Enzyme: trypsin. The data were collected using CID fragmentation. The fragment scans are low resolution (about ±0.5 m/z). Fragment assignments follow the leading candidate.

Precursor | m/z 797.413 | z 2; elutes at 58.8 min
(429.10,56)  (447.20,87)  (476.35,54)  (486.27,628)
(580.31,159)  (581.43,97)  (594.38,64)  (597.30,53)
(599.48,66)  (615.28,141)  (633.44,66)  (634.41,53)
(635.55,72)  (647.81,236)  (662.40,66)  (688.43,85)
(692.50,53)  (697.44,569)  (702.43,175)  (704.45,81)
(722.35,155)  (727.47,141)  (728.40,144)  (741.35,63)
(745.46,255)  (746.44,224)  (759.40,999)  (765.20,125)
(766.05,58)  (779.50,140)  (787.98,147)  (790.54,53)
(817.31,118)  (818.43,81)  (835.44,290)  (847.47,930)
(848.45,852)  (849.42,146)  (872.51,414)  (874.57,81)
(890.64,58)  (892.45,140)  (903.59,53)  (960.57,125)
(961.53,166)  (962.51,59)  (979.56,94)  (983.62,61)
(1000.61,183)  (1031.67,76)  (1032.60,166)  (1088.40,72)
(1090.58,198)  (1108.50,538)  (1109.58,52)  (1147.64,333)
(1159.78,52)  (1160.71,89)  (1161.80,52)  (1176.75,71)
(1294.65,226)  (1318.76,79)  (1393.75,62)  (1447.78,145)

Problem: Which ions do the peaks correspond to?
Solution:
486.27,y4
615.28,y5 +E
702.43,y6 +S
759.40,y7 +G
872.51,y8 +I
1000.61,y9 +Q
1147.64,y10 +F
1294.65,y11 +M[Oxidation]
647.81,y11++
1393.75,y12 +V
697.44,y12++
447.20,b4
594.38,b5 +F
722.35,b6 +Q
835.44,b7 +I
892.45,b8 +G
979.56,b9 +S
1108.50,b10 +E
1318.76,b12 +PL
1447.78,b13 +E
597.30,y5-H2O
741.35,y7-H2O
983.62,y9-NH3
688.43,y12-H2O++
429.10,b4-H2O
704.45,b6-H2O
961.53,b9-H2O
1090.58,b10-H2O
1109.58,b10 13C

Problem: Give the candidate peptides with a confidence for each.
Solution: SIVM[Oxidation]FQIGSEPLEK, 99%